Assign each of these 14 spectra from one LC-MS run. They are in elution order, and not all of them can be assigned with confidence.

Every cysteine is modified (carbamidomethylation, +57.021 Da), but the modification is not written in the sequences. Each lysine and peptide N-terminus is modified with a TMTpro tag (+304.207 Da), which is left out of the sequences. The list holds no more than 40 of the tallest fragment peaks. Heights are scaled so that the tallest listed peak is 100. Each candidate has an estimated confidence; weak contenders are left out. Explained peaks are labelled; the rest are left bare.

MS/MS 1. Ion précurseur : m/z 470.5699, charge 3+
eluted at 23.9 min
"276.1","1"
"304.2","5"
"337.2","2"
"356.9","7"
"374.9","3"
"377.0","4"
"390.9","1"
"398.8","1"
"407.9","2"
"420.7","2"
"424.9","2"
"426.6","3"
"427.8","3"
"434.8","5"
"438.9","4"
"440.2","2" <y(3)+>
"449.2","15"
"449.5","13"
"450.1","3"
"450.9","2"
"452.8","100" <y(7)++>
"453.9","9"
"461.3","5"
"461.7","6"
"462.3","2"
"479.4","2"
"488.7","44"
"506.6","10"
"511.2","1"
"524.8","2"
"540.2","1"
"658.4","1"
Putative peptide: GGSM(ox)VM(ox)AHQR
Certainty: high

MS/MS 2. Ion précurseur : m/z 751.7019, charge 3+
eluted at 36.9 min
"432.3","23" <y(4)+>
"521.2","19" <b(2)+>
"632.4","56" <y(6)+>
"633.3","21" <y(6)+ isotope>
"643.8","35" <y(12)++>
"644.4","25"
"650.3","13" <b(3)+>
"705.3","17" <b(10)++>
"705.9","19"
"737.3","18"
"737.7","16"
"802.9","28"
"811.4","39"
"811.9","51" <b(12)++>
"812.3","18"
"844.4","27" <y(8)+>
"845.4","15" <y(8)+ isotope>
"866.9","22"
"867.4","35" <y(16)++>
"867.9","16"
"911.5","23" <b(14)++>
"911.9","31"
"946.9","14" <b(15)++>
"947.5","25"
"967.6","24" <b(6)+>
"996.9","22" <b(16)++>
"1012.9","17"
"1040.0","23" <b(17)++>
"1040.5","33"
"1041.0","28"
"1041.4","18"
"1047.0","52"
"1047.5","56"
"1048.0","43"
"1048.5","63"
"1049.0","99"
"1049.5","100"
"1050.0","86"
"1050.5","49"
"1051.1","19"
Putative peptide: TDETSETQGRPDAEAVSR
Certainty: high

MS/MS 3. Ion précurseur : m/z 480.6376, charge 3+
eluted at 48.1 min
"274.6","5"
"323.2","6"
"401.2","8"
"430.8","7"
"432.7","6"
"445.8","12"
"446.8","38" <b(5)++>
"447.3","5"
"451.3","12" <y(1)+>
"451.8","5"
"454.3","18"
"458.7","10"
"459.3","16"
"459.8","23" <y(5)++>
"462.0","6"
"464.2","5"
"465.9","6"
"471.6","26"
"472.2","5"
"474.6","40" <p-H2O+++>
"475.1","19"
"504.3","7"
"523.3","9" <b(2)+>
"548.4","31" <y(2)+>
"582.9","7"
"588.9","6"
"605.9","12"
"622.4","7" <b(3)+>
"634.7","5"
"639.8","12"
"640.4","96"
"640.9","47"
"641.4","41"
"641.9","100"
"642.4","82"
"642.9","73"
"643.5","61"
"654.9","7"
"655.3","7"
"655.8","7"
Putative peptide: AFVNRPK
Certainty: fairly high

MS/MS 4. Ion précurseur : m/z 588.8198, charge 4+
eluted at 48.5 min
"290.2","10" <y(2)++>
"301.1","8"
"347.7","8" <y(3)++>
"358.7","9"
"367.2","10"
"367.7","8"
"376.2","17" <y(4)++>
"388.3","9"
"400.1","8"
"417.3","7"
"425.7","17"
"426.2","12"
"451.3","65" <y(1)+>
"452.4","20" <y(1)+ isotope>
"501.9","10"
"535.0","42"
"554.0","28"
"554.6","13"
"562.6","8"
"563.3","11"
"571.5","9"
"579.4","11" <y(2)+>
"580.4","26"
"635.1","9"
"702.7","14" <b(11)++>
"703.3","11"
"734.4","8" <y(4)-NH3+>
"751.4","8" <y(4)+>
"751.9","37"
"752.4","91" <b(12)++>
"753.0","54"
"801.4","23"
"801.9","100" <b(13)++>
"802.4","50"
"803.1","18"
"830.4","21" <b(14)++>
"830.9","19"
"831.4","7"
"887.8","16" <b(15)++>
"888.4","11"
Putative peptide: YQGGNNAGHTVVVGDQK
Certainty: fairly high

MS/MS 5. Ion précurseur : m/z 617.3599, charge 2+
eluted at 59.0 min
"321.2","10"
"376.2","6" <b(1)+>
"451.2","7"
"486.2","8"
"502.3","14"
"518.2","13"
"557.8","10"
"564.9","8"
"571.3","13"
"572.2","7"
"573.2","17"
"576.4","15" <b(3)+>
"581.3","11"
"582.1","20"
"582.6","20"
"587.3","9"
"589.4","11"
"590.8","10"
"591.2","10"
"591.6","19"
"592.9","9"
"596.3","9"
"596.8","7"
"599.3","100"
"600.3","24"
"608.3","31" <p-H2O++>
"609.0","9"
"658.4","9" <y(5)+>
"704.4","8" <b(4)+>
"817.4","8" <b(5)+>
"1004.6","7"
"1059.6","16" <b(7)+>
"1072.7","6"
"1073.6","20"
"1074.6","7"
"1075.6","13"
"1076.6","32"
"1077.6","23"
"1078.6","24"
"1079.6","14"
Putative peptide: AAEQILER
Certainty: fairly high

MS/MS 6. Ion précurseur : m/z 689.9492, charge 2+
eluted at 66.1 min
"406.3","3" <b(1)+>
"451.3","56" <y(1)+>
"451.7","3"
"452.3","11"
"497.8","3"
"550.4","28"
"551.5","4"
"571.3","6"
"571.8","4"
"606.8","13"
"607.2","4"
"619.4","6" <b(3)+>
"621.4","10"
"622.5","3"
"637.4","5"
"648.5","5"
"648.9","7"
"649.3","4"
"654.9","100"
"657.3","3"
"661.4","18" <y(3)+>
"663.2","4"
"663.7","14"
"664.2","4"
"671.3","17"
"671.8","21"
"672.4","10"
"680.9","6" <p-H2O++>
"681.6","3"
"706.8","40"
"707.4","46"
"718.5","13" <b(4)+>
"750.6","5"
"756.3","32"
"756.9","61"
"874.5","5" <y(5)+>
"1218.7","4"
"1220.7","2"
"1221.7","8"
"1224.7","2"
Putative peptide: TVNVPLK
Certainty: fairly high

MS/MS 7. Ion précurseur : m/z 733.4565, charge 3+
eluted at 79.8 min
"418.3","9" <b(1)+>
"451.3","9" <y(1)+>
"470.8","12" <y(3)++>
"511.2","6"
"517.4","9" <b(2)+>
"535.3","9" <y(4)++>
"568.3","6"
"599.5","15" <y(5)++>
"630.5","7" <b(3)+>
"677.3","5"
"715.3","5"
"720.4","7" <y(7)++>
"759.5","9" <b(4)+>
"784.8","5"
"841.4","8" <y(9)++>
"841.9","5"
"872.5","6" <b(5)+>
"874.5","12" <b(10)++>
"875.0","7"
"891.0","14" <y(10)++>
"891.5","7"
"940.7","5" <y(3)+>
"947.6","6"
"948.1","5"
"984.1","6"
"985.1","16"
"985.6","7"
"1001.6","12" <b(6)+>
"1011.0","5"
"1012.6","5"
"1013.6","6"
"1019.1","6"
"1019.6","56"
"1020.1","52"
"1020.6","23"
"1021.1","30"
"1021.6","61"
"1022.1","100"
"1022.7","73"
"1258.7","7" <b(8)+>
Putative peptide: LVLELEQEGKK
Certainty: high

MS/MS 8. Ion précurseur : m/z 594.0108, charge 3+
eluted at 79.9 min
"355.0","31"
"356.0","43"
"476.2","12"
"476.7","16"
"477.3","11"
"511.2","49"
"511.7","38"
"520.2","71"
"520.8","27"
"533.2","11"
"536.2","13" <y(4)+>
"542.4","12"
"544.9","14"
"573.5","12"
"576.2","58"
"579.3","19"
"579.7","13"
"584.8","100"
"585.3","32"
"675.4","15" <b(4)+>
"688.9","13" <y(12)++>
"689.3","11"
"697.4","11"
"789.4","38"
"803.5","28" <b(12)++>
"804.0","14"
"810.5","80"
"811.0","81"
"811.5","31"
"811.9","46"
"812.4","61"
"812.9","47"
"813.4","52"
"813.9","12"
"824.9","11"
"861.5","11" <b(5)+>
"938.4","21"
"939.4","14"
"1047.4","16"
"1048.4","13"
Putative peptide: VLGTWLGGRPTYR
Certainty: fairly high

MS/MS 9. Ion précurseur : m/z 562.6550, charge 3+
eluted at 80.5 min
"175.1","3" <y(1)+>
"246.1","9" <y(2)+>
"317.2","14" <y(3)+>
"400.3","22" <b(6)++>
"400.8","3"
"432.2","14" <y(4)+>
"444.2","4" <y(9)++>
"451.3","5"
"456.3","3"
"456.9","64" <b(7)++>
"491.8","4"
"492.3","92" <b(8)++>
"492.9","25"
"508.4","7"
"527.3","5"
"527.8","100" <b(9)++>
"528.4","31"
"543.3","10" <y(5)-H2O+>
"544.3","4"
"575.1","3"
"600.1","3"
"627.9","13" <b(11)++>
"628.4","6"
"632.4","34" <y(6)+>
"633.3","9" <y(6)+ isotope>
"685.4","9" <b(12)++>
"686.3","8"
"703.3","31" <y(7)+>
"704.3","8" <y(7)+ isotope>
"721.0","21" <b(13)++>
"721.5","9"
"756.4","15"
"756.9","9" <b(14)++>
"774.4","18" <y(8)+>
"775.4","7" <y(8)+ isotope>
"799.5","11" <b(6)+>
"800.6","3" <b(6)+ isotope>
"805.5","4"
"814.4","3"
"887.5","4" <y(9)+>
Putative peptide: GGAPVILAAAEDAAR
Certainty: high

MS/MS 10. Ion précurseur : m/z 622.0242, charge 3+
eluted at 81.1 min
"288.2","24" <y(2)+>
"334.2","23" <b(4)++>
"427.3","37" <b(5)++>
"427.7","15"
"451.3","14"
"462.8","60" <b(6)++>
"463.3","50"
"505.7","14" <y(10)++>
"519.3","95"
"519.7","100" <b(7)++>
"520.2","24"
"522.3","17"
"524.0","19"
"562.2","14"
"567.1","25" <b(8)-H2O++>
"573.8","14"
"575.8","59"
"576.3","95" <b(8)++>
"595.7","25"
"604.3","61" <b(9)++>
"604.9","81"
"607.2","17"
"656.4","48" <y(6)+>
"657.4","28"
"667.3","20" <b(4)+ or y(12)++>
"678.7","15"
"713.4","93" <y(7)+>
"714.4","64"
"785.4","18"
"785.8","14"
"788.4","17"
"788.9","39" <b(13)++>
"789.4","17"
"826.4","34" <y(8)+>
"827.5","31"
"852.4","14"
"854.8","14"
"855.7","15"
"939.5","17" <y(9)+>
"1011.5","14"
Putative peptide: PGAHWALLGPGVDLR isolated at M+1
Certainty: fairly high

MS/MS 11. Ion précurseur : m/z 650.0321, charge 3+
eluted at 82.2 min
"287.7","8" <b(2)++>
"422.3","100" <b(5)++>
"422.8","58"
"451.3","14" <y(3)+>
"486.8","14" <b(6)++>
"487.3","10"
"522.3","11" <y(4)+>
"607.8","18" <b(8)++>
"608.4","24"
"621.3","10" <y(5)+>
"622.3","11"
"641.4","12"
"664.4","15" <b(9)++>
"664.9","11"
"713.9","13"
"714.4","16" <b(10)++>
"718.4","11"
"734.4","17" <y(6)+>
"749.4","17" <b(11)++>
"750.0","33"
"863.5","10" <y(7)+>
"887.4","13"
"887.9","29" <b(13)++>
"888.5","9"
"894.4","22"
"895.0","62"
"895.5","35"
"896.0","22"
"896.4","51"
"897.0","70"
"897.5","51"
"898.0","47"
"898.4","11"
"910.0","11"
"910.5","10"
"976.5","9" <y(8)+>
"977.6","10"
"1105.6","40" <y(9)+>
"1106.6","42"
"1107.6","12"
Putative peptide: LRGPDELEIVAFER
Certainty: high

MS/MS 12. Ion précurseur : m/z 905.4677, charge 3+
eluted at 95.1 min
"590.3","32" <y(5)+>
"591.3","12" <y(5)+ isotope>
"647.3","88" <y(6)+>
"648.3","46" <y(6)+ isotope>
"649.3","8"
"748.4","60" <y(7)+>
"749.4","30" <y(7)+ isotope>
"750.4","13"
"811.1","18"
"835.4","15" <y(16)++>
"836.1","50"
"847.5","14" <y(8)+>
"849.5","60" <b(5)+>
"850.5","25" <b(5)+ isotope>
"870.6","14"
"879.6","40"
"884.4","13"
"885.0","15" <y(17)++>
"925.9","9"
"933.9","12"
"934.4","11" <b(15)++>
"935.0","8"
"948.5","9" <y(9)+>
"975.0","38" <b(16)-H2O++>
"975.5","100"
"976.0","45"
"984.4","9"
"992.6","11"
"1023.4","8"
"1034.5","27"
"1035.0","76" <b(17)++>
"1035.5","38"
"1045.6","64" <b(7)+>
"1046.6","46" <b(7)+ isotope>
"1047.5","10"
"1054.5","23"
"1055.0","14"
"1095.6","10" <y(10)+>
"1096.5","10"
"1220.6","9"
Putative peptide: GTWTVPVPGDAYAFTVTGPNGFR
Certainty: high

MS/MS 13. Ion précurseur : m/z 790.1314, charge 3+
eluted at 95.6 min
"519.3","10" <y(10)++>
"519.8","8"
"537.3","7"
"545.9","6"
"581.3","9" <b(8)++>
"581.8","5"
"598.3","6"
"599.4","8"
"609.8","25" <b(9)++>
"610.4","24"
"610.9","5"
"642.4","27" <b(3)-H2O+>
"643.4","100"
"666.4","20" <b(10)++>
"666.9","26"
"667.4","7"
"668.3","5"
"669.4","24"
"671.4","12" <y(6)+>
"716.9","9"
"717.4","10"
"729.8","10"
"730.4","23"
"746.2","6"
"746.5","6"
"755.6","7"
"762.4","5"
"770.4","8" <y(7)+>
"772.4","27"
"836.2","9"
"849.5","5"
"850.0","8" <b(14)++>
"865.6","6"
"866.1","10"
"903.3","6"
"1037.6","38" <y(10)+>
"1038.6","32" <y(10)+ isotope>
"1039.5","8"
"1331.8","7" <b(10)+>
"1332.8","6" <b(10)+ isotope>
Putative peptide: LIEETTVAGLPAVVPQITGR
Certainty: low

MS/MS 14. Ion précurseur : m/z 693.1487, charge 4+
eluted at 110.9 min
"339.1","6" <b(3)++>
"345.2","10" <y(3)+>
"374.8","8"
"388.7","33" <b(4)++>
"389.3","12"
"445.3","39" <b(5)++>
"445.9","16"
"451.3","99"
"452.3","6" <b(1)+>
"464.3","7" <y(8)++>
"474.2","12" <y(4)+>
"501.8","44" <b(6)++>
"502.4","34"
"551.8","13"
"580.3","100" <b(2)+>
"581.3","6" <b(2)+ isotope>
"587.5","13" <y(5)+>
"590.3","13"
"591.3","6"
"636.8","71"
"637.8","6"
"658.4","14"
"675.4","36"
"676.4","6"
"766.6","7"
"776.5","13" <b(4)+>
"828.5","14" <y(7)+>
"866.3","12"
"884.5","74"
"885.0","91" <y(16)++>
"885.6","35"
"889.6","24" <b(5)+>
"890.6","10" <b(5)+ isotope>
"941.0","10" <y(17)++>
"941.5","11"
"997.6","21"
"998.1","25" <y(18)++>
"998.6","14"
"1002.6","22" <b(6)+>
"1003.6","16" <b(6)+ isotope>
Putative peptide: FQPVLIPEPSVTETVQILEGLR
Certainty: fairly high

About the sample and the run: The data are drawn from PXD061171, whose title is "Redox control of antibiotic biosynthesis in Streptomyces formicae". This one is from Streptomyces formicae. Recorded for this sample: material: whole-cell biomass; medium: SFM agar; time: 5 days growth. Peptides were produced with trypsin as the protease. Instrument: Orbitrap Eclipse; fragmentation: CID. Fragment m/z values are accurate only to about 0.5.